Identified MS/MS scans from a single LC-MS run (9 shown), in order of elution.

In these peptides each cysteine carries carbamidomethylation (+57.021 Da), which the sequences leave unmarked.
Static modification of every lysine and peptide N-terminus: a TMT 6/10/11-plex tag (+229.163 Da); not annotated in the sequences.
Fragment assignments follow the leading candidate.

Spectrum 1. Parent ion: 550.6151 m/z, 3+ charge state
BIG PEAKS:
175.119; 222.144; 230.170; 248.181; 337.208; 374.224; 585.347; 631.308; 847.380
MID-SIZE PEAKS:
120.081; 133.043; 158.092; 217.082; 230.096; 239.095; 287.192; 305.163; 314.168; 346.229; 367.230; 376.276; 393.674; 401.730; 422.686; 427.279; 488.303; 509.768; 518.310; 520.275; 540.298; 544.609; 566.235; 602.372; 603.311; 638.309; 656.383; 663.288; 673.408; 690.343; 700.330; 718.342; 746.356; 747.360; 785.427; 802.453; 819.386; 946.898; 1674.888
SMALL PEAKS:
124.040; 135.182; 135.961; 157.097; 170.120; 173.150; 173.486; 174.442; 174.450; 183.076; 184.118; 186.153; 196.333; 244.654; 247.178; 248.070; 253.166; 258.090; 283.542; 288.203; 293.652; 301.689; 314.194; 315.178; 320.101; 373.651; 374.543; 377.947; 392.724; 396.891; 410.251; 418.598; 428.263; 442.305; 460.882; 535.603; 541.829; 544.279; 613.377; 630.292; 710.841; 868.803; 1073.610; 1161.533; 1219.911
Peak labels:
133.043  immonium C(cam)
158.092  y1-NH3
175.119  y1
217.082  internal SE
230.096  internal PC-CO
230.170  whole tag
248.070  internal CS
258.090  internal PC
287.192  b1
301.689  y5++
314.194  y2-NH3
337.208  y6++
346.229  a2
374.224  b2
392.724  y7-H2O++
401.730  y7++
427.279  y3-NH3
428.263  internal GTLR
509.768  y9++
544.279  precursor-H2O+++
544.609  precursor-NH3+++
585.347  y5-NH3
602.372  y5
603.311  a4
631.308  b4
638.309  y11++
656.383  y6-NH3
673.408  y6
690.343  a5
700.330  b5-H2O
718.342  b5
785.427  y7-NH3
802.453  y7
819.386  a6
847.380  b6
1161.533  y10-NH3
Proposed peptides:
  GSPCSEEAGTLRR via the M+1 peak: 99%
Monoisotopic mass: 1647.8202 Da
Cleavages seen: 8 of 12
Measured neutral mass: 1648.823 Da (M+1 peak)

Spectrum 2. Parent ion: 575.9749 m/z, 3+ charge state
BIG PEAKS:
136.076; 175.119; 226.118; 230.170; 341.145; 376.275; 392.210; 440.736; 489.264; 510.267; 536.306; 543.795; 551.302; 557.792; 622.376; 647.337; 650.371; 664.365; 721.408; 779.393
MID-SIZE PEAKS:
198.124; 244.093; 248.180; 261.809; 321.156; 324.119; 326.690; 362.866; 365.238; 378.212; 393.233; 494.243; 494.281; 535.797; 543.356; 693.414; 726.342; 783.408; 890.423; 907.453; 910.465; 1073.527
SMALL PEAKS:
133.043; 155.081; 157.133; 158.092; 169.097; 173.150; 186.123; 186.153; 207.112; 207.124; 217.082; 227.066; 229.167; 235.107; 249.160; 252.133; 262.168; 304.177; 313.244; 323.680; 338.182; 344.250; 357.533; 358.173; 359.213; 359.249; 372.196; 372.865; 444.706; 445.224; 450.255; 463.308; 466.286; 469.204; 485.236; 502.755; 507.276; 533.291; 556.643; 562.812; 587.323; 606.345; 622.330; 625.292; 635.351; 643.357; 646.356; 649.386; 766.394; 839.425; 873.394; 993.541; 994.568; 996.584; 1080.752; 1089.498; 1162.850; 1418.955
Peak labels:
133.043  immonium C(cam)
136.076  immonium Y
169.097  internal AP
198.124  internal PQ-CO
226.118  internal PQ
230.170  whole tag
244.093  internal QD
341.145  internal PQD
359.249  y1-NH3
365.238  a1
376.275  y1
392.210  y8+++
393.233  b1
445.224  y5-H2O++
466.286  a2
469.204  internal PQDQ
494.243  y6-NH3++
494.281  b2
502.755  y6++
533.291  b3-H2O
536.306  y2
551.302  b3
622.376  a4
646.356  y3-H2O
647.337  y3-NH3
650.371  b4
664.365  y3
693.414  a5
721.408  b5
779.393  y4
890.423  y5-NH3
907.453  y5
Proposed peptides:
  YTGVAPQDQCK via the M+1 peak: 99%
Monoisotopic mass: 1723.8969 Da
Cleavages seen: 10 of 10
Measured neutral mass: 1724.903 Da (M+1 peak)

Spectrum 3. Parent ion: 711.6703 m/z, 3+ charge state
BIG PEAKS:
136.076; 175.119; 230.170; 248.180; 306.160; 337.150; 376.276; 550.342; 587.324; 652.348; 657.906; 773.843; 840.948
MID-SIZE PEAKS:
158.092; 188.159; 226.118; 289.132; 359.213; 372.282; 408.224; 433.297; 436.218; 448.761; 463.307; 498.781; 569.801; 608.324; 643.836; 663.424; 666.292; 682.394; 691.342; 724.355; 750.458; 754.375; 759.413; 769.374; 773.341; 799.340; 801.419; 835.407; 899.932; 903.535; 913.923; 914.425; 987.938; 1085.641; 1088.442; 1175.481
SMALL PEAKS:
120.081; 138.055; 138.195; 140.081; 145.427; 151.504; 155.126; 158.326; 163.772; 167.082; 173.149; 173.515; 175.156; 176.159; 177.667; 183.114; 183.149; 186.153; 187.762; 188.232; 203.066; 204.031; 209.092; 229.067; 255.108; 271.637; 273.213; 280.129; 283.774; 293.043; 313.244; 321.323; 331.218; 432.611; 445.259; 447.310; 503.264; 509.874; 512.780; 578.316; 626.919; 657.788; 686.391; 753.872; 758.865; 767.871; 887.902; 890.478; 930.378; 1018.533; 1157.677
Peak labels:
136.076  immonium Y
158.092  y1-NH3
175.119  y1
230.170  whole tag
289.132  y2-NH3
306.160  y2
331.218  a1
359.213  b1
587.324  b3
657.788  y11-NH3++
666.292  y11++
686.391  b4
724.355  b11++
758.865  b12-H2O++
767.871  b12++
773.341  y13++
773.843  y13++ M+1
799.340  y6
801.419  b5
913.923  b14++
914.425  b14++ M+1
930.378  y7
1088.442  y9
1175.481  y10
Proposed peptides:
  EIDVDRSGTMNSYEMR via the M+1 peak: 99%
Monoisotopic mass: 2130.9877 Da
Cleavages seen: 12 of 15
Measured neutral mass: 2131.989 Da (M+1 peak)

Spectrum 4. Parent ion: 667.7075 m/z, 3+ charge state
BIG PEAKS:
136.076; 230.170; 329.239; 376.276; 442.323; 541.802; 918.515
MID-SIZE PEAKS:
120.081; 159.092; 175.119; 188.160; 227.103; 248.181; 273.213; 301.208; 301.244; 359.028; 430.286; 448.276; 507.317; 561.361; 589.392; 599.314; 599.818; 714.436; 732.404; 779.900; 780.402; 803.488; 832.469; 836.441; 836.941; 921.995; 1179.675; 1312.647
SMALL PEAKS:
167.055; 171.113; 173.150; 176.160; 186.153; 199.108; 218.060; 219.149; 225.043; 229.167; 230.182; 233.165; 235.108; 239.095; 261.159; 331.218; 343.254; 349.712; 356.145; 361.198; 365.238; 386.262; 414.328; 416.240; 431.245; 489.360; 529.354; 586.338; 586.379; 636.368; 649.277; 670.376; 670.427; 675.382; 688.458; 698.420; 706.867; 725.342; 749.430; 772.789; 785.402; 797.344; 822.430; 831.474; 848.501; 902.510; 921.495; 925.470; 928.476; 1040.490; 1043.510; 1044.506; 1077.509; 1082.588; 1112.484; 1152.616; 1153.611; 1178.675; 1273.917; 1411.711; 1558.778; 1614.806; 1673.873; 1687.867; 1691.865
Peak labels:
120.081  immonium F
136.076  immonium Y
171.113  internal AV
218.060  internal GC
230.170  whole tag
233.165  internal IF-CO
235.108  internal YA
261.159  internal IF
301.244  a1
329.239  b1
376.276  y1
414.328  a2
416.240  y5-NH3++
442.323  b2
541.802  y7++
589.392  b3
599.314  y8++
599.818  y8++ M+1
675.382  y3-NH3
688.458  b4
732.404  y4-NH3
749.430  y4
779.900  y11++
780.402  y11++ M+1
803.488  b5
831.474  y5-NH3
836.441  y12++
836.941  y12++ M+1
848.501  y5
902.510  y6-NH3
918.515  b6
1082.588  y7
1152.616  b8
1153.611  b8 M+1
1312.647  y9
1411.711  y10
1558.778  y11
Proposed peptides:
  VIFVDDYAVGCRK via the M+1 peak: 99%
Monoisotopic mass: 1999.0967 Da
Cleavages seen: 9 of 12
Measured neutral mass: 2000.101 Da (M+1 peak)

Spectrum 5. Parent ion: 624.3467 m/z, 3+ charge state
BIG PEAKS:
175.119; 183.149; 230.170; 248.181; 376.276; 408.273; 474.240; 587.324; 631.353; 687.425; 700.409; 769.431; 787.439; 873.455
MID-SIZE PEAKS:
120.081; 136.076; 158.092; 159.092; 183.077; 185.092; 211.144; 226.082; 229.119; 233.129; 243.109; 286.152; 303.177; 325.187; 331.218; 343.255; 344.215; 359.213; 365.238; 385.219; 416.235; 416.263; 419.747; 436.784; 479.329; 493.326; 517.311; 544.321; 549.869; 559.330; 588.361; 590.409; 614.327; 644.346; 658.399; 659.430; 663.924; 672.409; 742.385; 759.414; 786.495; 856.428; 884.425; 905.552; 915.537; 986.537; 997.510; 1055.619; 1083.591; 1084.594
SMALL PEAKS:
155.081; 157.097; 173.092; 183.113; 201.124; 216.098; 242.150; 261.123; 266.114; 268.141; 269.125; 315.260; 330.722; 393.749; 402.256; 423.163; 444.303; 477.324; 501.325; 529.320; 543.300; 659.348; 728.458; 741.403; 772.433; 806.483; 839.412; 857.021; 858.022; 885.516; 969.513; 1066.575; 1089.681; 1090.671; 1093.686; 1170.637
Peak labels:
157.097  internal SP-CO
158.092  y1-NH3
175.119  y1
183.113  internal LS-H2O
183.149  internal PI-CO
185.092  internal SP
201.124  internal LS
211.144  internal PI
216.098  internal NT
229.119  internal DL
230.170  whole tag
242.150  internal LQ
243.109  internal NQ
286.152  y2-NH3
303.177  y2
325.187  internal PIN
331.218  a1
359.213  b1
416.263  y3
474.240  b2
517.311  y4
559.330  a3
587.324  b3
614.327  y5-NH3
631.353  y5
672.409  a4
700.409  b4
741.403  y6-H2O
742.385  y6-NH3
759.414  y6
769.431  b5-H2O
787.439  b5
856.428  y7-NH3
873.455  y7
969.513  y8-NH3
986.537  y8
1083.591  y9
1084.594  y9 M+1
Proposed peptides:
  EDLLSPINQNTLQR via the M+1 peak: 99%
Monoisotopic mass: 1869.0159 Da
Cleavages seen: 13 of 13
Measured neutral mass: 1870.018 Da (M+1 peak)

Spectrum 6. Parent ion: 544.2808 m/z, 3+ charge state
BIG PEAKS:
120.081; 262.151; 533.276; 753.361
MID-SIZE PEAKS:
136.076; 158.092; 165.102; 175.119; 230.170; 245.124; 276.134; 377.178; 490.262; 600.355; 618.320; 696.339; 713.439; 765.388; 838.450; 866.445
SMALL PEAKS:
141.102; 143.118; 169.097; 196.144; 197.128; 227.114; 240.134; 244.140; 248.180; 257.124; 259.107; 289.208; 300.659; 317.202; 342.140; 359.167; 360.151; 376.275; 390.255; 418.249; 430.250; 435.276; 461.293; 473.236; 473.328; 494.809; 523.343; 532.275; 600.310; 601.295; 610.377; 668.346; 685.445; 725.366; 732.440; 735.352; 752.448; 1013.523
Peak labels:
120.081  immonium F
136.076  immonium Y
158.092  y1-NH3
175.119  y1
230.170  whole tag
244.140  y2-H2O
245.124  y2-NH3
262.151  y2
276.134  internal FQ
289.208  a1
300.659  y5-H2O++
317.202  b1
359.167  y3-H2O
360.151  y3-NH3
377.178  y3
390.255  a2
418.249  b2
473.236  y4-NH3
490.262  y4
533.276  b3
600.310  y5-H2O
601.295  y5-NH3
618.320  y5
668.346  a4
696.339  b4
725.366  a5
735.352  b5-H2O
753.361  b5
765.388  y6
838.450  a6
866.445  b6
Proposed peptides:
  STDYGIFQIN(+0.98)SR: 99%
Monoisotopic mass: 1629.8201 Da
Error: +0.3 ppm
Cleavages seen: 11 of 11
Measured neutral mass: 1629.821 Da

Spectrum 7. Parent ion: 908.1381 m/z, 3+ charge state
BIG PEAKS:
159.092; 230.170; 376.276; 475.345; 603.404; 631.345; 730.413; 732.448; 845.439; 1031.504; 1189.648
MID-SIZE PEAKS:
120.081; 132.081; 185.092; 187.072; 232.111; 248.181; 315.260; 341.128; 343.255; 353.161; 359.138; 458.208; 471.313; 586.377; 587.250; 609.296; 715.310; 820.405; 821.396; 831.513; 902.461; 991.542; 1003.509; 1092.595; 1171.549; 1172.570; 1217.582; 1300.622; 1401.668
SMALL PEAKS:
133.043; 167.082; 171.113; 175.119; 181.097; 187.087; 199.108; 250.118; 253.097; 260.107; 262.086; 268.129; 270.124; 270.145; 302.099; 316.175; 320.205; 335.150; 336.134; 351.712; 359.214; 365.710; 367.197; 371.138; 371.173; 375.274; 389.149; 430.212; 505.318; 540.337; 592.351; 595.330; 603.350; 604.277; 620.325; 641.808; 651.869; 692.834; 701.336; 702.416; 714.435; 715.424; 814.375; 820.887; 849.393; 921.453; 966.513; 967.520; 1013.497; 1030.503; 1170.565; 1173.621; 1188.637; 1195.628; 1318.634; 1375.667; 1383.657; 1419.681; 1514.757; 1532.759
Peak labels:
133.043  immonium C(cam)
159.092  immonium W
171.113  internal PT-CO
181.097  internal PT-H2O
187.072  internal GE
199.108  internal PT
230.170  whole tag
232.111  internal CV-CO
260.107  internal CV
262.086  internal TC
302.099  internal DGE
315.260  a1
341.128  internal PTC-H2O
343.255  b1
359.138  internal PTC
371.138  internal CVE-H2O
376.276  y1
389.149  internal CVE
458.208  internal PTCV
471.313  b2
475.345  y2
586.377  y3-NH3
587.250  internal PTCVE
595.330  y8++
603.350  a3
603.404  y3
631.345  b3
651.869  y9++
702.416  a4
714.435  y4-H2O
715.310  internal PTCVEQ
715.424  y4-NH3
730.413  b4
732.448  y4
831.513  y5
845.439  b5
902.461  b6
991.542  y6
1003.509  a7
1013.497  b7-H2O
1031.504  b7
1092.595  y7
1189.648  y8
1217.582  b8
1300.622  b9-H2O
1318.634  b9
1401.668  b10-H2O
1419.681  b10
1514.757  b11-H2O
1532.759  b11
Proposed peptides:
  IQCVDGEWTTLPTCVEQVK via the M+1 peak: 99%
Monoisotopic mass: 2720.3919 Da
Cleavages seen: 18 of 18
Measured neutral mass: 2721.392 Da (M+1 peak)

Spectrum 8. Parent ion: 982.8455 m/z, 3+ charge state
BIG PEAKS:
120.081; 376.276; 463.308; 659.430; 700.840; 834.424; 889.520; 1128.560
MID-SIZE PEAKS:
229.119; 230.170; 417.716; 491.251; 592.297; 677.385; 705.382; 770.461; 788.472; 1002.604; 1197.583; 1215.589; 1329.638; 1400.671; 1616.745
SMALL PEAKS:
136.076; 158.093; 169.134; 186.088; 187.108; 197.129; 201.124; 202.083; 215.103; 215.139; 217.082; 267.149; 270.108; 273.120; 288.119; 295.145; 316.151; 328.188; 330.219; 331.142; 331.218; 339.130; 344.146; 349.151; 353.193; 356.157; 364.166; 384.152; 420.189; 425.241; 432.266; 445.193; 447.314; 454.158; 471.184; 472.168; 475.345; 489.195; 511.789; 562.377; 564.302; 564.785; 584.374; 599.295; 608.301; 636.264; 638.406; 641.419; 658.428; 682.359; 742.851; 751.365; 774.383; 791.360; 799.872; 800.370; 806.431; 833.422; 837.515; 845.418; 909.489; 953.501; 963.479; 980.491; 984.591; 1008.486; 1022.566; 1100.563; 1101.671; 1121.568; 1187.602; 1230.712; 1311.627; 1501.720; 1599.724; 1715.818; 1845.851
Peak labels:
120.081  immonium F
158.093  internal NA-CO
169.134  internal PV-CO
186.088  internal NA
187.108  internal VS
197.129  internal PV
201.124  internal VE-CO
202.083  internal SN
215.103  internal DV
215.139  internal LT
217.082  internal TD
229.119  internal VE
230.170  whole tag
267.149  internal FF-CO
270.108  internal ATD-H2O
273.120  internal SNA
288.119  internal ATD
295.145  internal FF
316.151  internal TDV
328.188  internal VEV
330.219  y4++
331.142  internal FSN-H2O
331.218  b1
344.146  internal DVE
349.151  internal FSN
376.276  y1
420.189  internal FSNA
432.266  b2
445.193  internal TDVE
463.308  y2
562.377  y3
564.302  a3
592.297  b3
641.419  y4-H2O
659.430  y4
677.385  a4
705.382  b4
770.461  y5-H2O
788.472  y5
806.431  a5
834.424  b5
889.520  y6
909.489  y15++
963.479  b6-H2O
984.591  y7-H2O
1002.604  y7
1100.563  a7
1101.671  y8
1128.560  b7
1187.602  a8
1197.583  b8-H2O
1215.589  b8
1230.712  y9
1311.627  b9-H2O
1329.638  b9
1400.671  b10
1501.720  b11
1599.724  b12-NH3
1616.745  b12
1715.818  b13
Proposed peptides:
  TTCLEFFSNATDVEVLTEPVSK via the M+1 peak: 99%
Monoisotopic mass: 2944.5145 Da
Cleavages seen: 20 of 21
Measured neutral mass: 2945.515 Da (M+1 peak)

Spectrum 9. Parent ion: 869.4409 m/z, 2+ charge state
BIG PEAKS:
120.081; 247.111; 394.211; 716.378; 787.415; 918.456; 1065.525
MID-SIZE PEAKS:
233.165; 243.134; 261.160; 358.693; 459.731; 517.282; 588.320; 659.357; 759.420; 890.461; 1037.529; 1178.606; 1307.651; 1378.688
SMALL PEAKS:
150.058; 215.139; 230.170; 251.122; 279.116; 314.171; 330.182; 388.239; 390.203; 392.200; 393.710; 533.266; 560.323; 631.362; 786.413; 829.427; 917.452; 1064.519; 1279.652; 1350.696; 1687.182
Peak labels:
120.081  immonium F
150.058  y1
215.139  internal LE-CO
230.170  whole tag
233.165  internal FL-CO
243.134  internal LE
247.111  y2
251.122  internal MF-CO
261.160  internal FL
279.116  internal MF
314.171  internal LEA
388.239  b2
390.203  internal FLE
392.200  internal MFL
517.282  b3
560.323  a4
588.320  b4
631.362  a5
659.357  b5
716.378  b6
759.420  a7
787.415  b7
890.461  a8
918.456  b8
1037.529  a9
1065.525  b9
1178.606  b10
1279.652  a11
1307.651  b11
1350.696  a12
1378.688  b12
Proposed peptides:
  GTEAAGAMFLEAIPM: 99%
Monoisotopic mass: 1736.8680 Da
Error: -0.4 ppm
Cleavages seen: 13 of 14
Measured neutral mass: 1736.867 Da

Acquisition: Sample origin: Homo sapiens. Sample details: material: lung tissue; clinical group: never-smoker lung adenocarcinoma without EGFR or ALK alteration; extract: tryptic peptides, high-pH reversed-phase fraction, global proteome; fraction: 15. The digestion used trypsin. The fragmentation method was HCD, and the measurements were made on Q Exactive.